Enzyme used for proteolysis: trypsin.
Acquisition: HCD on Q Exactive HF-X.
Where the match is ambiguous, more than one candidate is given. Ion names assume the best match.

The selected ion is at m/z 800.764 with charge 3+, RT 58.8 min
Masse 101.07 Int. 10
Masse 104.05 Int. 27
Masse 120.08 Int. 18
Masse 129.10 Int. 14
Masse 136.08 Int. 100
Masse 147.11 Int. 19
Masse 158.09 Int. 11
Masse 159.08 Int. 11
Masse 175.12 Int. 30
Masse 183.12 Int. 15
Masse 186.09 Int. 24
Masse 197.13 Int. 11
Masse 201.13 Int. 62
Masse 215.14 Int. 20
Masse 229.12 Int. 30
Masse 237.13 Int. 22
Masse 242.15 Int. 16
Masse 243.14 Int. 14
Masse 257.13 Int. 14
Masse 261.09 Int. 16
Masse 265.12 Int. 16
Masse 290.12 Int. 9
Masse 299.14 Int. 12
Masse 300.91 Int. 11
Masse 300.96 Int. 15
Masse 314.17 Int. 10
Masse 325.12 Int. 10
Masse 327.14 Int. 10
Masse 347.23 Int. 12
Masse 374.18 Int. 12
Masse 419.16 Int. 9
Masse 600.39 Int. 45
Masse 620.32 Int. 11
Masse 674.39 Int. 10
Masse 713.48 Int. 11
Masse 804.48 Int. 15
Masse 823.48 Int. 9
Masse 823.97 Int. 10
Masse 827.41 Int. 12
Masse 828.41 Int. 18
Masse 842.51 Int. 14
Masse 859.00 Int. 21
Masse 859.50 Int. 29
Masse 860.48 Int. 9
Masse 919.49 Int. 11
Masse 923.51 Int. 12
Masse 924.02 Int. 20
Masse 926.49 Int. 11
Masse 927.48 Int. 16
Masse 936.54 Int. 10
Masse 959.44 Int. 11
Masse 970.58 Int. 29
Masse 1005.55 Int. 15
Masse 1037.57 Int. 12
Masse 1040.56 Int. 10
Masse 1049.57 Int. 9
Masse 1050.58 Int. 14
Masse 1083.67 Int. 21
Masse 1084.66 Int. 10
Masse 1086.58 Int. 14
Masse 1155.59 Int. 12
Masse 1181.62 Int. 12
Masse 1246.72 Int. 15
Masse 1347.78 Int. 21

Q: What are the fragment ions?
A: 175.12 -> y1; 600.39 -> y5; 713.48 -> y6; 842.51 -> y7; 970.58 -> y8; 1083.67 -> y9; 1246.72 -> y10; 1347.78 -> y11; 674.39 -> y11++; 823.48 -> y14++; 859.00 -> y15++; 923.51 -> y16++; 1086.58 -> y18++; 229.12 -> b2; 158.09 -> y1-NH3; 374.18 -> b3-H2O; 201.13 -> a2; 186.09 -> internal AN; 197.13 -> internal IT-H2O; 215.14 -> internal IT; 237.13 -> internal TY-CO; 242.15 -> internal LQ; 243.14 -> internal EL; 257.13 -> internal ANA; 265.12 -> internal TY; 299.14 -> internal YY-CO; 327.14 -> internal YY; 101.07 -> Q immonium; 136.08 -> Y immonium; 859.50 -> y15++ M+1

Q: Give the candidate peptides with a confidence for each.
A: {"EVYYEANAITYLQELPSIKR": "confident"}